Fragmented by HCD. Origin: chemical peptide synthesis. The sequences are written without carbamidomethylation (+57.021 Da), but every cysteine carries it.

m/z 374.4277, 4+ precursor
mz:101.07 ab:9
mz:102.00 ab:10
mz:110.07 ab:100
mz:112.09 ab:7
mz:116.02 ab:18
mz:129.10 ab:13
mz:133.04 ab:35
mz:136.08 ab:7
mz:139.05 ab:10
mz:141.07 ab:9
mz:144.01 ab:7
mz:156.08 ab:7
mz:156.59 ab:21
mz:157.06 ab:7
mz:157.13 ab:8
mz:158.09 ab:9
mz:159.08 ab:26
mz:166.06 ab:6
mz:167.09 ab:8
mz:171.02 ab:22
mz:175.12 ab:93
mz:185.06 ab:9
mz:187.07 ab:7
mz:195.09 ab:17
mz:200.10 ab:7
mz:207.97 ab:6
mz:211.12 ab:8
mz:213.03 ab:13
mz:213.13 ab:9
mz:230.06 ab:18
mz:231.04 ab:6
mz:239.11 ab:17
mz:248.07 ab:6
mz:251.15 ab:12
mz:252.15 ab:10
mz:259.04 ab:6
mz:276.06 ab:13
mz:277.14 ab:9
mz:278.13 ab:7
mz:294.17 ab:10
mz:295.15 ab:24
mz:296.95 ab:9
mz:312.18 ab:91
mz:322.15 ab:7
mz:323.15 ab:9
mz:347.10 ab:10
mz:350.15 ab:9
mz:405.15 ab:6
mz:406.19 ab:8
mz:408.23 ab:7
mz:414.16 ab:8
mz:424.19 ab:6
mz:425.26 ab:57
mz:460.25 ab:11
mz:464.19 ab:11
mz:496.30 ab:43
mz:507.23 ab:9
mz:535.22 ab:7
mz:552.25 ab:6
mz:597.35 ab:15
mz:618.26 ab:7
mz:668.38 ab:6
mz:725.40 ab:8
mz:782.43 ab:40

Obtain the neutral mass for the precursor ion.
1493.682 Da. Working: subtract the proton mass 1.00728 from the m/z, then multiply by 4.

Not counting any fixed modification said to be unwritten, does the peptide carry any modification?
No modifications to list.

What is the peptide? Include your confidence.
CDAQTHGGATALHR
How sure: 99%

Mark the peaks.
y1 at 175.12, y2 at 312.18, y2++ at 156.59, y3 at 425.26, y3++ at 213.13, y4 at 496.30, y5 at 597.35, y6 at 668.38, y7 at 725.40, y8 at 782.43, y9++ at 460.25, b2 at 276.06, b3 at 347.10, b8++ at 414.16, y1-NH3 at 158.09, y2-H2O at 294.17, y2-NH3 at 295.15, y3-NH3 at 408.23, b8-H2O++ at 405.15, a1 at 133.04, a2 at 248.07, internal DA-CO at 159.08, internal HG-CO at 167.09, internal DA at 187.07, internal HG at 195.09, internal AQ at 200.10, internal TH-CO at 211.12, internal TH at 239.11, internal LH at 251.15, internal HGGA at 323.15, internal QTHG at 424.19, Imm-Q at 101.07, Imm-H at 110.07, Imm-R-NH3 at 112.09

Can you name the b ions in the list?
b2, b3 and b8.

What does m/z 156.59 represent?
Ion: y2++. m/z: 156.59. Corresponds to the last 2 residues (HR), charge 2+.

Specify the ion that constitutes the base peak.
m/z: 110.07 | Ion: Imm-H | Description: the immonium ion of histidine

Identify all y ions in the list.
y1, y2, y3, y4, y5, y6, y7, y8 and y9.